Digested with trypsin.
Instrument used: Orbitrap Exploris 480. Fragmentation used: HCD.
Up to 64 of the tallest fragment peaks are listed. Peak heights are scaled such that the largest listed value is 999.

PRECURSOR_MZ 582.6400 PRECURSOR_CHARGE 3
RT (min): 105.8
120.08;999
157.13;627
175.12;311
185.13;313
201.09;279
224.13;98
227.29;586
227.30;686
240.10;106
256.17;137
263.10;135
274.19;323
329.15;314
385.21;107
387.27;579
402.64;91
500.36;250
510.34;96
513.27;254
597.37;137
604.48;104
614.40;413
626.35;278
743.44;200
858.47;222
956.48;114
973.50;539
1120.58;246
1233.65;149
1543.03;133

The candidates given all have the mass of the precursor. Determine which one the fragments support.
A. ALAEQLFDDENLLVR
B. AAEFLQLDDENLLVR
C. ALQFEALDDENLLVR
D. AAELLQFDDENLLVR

Answer: A

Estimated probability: 99%
Peak assignments:
y1 175.12
y2 274.19
y3 387.27
y4 500.36
y5 614.40
y6 743.44
y7 858.47
y8 973.50
y9 1120.58
y10 1233.65
b2 185.13
b3 256.17
b4 385.21
b5 513.27
b6 626.35
y5-17 597.37
a2 157.13
AE internal 201.09
FD internal 263.10
AEQ internal 329.15
imm F 120.08